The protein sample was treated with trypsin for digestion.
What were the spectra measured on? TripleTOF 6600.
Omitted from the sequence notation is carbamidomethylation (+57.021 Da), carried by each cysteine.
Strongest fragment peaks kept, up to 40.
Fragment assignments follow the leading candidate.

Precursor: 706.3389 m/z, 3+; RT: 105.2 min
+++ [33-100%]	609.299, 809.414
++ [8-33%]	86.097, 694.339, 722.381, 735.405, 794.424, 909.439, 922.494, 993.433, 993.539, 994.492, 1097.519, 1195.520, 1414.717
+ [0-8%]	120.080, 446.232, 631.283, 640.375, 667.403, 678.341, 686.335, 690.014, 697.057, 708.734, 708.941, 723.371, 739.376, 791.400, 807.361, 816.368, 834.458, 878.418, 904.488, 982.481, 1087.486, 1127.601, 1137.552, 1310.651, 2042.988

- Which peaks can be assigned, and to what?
  446.232 is y4 | 609.299 is y5 +Y | 722.381 is y6 +L | 809.414 is y7 +S | 922.494 is y8 +L | 993.539 is y9 +A | 1310.651 is y12 +ADM | 807.361 is b7 | 878.418 is b8 +A | 993.433 is b9 +D | 1195.520 is b11 +MA | 791.400 is y7-H2O | 904.488 is y8-H2O | 86.097 is imm. L/I

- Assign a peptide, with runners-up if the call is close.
  QYAPM[+15.9949]SIADMALSLYAAER
Certainty: 0.99
Other contenders: none close

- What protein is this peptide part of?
  ATP synthase subunit alpha (atpA, C3K1E8), residues 436 to 454.

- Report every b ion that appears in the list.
  b7, b8, b9 and b11.

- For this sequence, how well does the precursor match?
  Calculation gives m/z 706.3396, hence an error of -1.0 ppm.

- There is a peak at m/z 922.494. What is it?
  Peak m/z 922.494 -> y8: the last 8 residues (LSLYAAER), charge 1+.